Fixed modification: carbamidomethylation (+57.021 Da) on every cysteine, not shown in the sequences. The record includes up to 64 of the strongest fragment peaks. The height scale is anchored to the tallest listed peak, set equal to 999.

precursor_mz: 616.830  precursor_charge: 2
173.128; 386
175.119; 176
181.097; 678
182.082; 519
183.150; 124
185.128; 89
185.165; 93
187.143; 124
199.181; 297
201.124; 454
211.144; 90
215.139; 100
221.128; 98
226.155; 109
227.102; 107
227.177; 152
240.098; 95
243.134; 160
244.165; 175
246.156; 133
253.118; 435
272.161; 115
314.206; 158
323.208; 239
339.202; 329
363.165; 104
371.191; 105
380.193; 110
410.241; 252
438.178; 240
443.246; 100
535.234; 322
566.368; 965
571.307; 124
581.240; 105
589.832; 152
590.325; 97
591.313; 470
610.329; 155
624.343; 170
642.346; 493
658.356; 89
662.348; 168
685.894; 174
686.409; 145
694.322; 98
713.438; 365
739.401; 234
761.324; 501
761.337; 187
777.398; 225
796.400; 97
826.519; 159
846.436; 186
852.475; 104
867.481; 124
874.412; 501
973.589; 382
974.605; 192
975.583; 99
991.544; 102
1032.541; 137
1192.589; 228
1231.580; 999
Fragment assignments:
| m/z | ion |
|---|---|
| 182.082 | y1 |
| 253.118 | y2 |
| 591.313 | y5 |
| 662.348 | y6 |
| 1032.541 | y9 |
| 201.124 | b2 |
| 314.206 | b3 |
| 443.246 | b4 |
| 571.307 | b5 |
| 642.346 | b6 |
| 739.401 | b7 |
| 852.475 | b8 |
| 363.165 | y3-H2O |
| 624.343 | b6-H2O |
| 173.128 | a2 |
| 339.202 | PLQ internal |
| 371.191 | IEQ internal |
| 410.241 | QAPL internal |
Ranked matches:
* SIIEQAPLQAY (confident)
Elemental formula: C56H89N13O18; Theoretical neutral mass: 1231.6449 Da; Share of listed intensity explained: 32%; Cleavages seen: 9 of 10; Source protein: NACHT domain-containing protein (SMACR_12881, A0A8S8Z9F5); Location: 410-420; Species: Sordaria macrospora; Precursor neutral mass: 1231.645 Da; Peptide ends: one end was not made by the enzyme; Order not shown by the fragments: S1-I2

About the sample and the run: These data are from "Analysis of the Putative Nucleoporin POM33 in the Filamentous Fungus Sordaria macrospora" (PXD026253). The origin of the sample is Sordaria macrospora. Experimental condition: material: mycelium; medium: biomalt maize medium (BMM), liquid; time: 3 days growth; extract: anti-TagRFP-T pulldown, in-gel tryptic digest. The peptides result from digestion with trypsin. Acquired on Q Exactive HF. Charge deconvolution was applied to those fragments whose charge was readable.